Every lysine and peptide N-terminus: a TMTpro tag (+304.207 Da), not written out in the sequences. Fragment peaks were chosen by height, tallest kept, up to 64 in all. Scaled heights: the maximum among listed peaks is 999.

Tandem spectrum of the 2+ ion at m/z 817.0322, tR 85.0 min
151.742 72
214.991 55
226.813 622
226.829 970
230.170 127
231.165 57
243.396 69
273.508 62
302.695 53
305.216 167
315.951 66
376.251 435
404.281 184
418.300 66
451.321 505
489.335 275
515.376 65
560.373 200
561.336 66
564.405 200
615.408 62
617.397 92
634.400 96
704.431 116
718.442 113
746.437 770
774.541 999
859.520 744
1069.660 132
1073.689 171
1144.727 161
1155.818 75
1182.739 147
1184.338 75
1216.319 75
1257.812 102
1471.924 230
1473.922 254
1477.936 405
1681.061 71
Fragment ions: y1 +K 451.321, y2 +L 564.405, y4 +PL 774.541, y7 +GEL 1073.689, y8 +A 1144.727, y9 +L 1257.812, b1 +A 376.251, b2 +L 489.335, b3 +A 560.373, b4 +G 617.397, b5 +E 746.437, b6 +L 859.520, b8 +PL 1069.660, b9 +L 1182.739, a5 718.442, tag ion 305.216
Best match: ALAGELPLLK (confidence 99%)
Mods: only the fixed ones | Formula: C64[13C]14H135N13[15N]4O19 | Cleavages seen: 8 of 9 | Stretches of unproven order: P7-L8

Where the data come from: Digestion: trypsin. Analysis was carried out on Orbitrap Fusion Lumos.